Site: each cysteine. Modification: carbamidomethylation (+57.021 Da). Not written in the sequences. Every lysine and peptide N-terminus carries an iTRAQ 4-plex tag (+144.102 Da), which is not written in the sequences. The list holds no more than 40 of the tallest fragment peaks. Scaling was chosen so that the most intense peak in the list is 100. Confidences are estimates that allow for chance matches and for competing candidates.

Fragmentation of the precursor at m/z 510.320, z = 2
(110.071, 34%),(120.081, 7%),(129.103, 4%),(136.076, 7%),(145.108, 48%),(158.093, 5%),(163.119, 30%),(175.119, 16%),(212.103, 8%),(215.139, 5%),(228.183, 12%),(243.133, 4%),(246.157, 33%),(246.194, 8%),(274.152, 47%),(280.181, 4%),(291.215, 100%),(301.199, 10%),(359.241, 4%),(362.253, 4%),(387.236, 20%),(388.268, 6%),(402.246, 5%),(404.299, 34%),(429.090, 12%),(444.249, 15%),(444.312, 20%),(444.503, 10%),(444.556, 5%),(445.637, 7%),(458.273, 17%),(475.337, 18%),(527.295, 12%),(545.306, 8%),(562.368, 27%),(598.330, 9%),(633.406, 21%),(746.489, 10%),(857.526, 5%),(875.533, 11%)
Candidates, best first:
1) ELASALK - 98%
Modified residues: only the fixed ones; Chemical formula: C40[13C]6H82N10[15N]2O13; Bond coverage: 6 of 6; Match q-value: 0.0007
Ion assignments: 291.215 [y1 +K]; 404.299 [y2 +L]; 475.337 [y3 +A]; 562.368 [y4 +S]; 633.406 [y5 +A]; 746.489 [y6 +L]; 274.152 [b1 +E]; 387.236 [b2 +L]; 458.273 [b3 +A]; 545.306 [b4 +S]; 527.295 [b4-H2O]; 598.330 [b5-H2O]; 246.157 [a1]; 359.241 [a2]; 145.108 [tag ion]

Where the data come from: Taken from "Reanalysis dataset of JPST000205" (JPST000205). Organism(s): Homo sapiens. Sample details: strain: HCT116; material: cells; health: colorectal cancer; itraq mix: metastatic clone (116, 117) vs non-metastatic parent clone (114, 115). The protease here was trypsin. The spectra were recorded on LTQ Orbitrap Velos.